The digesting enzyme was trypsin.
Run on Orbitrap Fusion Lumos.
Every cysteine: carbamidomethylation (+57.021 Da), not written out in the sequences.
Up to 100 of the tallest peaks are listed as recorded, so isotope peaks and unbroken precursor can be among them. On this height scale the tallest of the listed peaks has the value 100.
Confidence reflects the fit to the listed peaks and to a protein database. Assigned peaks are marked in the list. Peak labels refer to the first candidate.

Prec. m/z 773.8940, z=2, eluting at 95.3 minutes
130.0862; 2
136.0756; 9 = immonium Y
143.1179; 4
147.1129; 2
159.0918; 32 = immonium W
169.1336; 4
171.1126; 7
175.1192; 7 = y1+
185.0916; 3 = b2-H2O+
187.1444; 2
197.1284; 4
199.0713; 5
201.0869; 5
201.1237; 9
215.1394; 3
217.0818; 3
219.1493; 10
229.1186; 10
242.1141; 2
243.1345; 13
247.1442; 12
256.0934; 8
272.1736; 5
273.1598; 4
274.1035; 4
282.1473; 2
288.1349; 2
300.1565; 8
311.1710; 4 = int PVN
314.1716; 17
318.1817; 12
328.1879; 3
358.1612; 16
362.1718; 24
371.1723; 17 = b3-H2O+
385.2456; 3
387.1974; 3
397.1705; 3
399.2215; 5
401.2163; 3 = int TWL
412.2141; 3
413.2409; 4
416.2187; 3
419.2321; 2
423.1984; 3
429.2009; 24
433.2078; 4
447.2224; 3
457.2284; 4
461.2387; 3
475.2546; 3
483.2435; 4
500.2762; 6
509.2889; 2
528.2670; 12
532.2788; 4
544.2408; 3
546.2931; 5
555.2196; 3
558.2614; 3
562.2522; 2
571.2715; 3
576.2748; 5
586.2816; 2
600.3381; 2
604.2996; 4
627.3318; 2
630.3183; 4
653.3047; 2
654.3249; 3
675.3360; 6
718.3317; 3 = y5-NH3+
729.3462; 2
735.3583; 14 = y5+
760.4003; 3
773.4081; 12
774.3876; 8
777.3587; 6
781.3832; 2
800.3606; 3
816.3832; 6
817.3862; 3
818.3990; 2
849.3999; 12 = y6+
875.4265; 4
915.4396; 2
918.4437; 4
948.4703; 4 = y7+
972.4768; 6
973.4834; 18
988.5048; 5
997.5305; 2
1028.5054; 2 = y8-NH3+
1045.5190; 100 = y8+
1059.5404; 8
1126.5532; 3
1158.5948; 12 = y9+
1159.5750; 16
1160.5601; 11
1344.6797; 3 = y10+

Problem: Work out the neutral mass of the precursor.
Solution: A neutral mass of 1545.773 Da follows from (m/z − 1.00728) × 2.

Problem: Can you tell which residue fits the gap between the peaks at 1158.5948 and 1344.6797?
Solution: A gap of 186.0849 fits tryptophan (W), residue mass 186.0793.

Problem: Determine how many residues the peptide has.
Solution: Residues: 12.

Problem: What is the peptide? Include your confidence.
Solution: TTWLPVNPNYWR (0.99)